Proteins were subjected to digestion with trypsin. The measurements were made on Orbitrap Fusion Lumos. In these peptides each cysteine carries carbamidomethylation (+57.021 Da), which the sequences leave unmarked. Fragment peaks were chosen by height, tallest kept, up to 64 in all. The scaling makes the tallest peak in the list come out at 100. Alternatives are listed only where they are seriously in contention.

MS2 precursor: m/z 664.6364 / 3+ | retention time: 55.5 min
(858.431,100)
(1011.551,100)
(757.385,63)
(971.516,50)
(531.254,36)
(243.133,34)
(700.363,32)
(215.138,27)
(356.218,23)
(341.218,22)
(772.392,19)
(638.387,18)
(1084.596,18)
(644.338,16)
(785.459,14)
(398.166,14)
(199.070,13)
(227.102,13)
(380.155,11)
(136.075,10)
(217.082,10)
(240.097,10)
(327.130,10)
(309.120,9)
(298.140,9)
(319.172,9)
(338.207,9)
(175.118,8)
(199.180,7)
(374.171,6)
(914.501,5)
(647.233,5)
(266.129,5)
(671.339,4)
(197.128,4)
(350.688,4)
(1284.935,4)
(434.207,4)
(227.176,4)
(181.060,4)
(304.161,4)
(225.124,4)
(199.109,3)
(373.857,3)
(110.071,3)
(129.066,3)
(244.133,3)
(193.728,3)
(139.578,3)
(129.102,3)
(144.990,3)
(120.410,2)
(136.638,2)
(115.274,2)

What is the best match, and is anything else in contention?
(-17.03)-QQSALDESNTYQLPDGSR
P(correct): 99%

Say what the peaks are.
136.075 -> imm Y, 175.118 -> y1, 240.097 -> b2, 266.129 -> y5++, 309.120 -> b3-H2O, 319.172 -> y3, 327.130 -> b3, 380.155 -> b4-H2O, 398.166 -> b4, 434.207 -> y4, 531.254 -> y5, 644.338 -> y6, 772.392 -> y7

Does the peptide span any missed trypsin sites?
No site was missed.

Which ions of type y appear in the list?
y1, y3, y4, y5, y6 and y7.

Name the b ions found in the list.
b2, b3 and b4.

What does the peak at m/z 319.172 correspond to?
m/z 319.172: y3, the last 3 residues (GSR), charge 1+.